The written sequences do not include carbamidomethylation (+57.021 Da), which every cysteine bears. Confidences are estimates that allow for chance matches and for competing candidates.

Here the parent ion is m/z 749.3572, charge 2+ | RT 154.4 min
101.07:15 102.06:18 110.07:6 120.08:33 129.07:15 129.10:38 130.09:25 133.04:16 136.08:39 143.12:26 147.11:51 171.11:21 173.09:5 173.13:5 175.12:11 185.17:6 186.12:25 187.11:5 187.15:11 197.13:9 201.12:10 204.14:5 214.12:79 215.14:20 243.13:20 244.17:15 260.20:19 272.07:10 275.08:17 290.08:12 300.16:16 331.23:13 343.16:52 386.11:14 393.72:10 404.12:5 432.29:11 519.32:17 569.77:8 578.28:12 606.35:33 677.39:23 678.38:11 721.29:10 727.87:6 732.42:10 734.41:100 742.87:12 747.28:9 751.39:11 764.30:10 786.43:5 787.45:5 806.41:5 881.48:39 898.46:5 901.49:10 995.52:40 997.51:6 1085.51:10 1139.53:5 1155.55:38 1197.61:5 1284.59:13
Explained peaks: {"147.11": "y1 +K", "260.20": "y2 +L", "331.23": "y3 +A", "432.29": "y4 +T", "606.35": "y6 +SS", "677.39": "y7 +A", "734.41": "y8 +G", "881.48": "y9 +F", "995.52": "y10 +N", "1155.55": "y11 +C", "578.28": "y11^2+", "1284.59": "y12 +E", "214.12": "b2 +[Carbamyl]-GL", "343.16": "b3 +E", "129.10": "y1-18", "130.09": "y1-17", "747.28": "b6-17", "186.12": "a2", "101.07": "internal-GA-28", "129.07": "internal-GA", "173.09": "internal-TA", "215.14": "internal-LE-28", "243.13": "internal-LE", "272.07": "internal-EC-18", "275.08": "internal-CN", "290.08": "internal-EC", "386.11": "internal-ECN-18", "404.12": "internal-ECN", "102.06": "imm. E", "120.08": "imm. F", "133.04": "imm. C(cam)"}
Rank 1: [Carbamyl]-GLECNFGASSTALK - 99%
PTMs: carbamylation on the N-terminus
Mass error: +4.6 ppm
Share of listed intensity explained: 70%
Bonds covered: 11 of 13
Protein match: CCN family member 1 (CCN1, O00622)
Residues: 75-88
Protein's organism: Homo sapiens

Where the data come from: The material is from Homo sapiens. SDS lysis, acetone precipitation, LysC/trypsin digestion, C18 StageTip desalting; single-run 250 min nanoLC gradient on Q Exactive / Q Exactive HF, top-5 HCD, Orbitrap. Enzymatic digestion was performed using trypsin. Spectra were acquired by HCD fragmentation.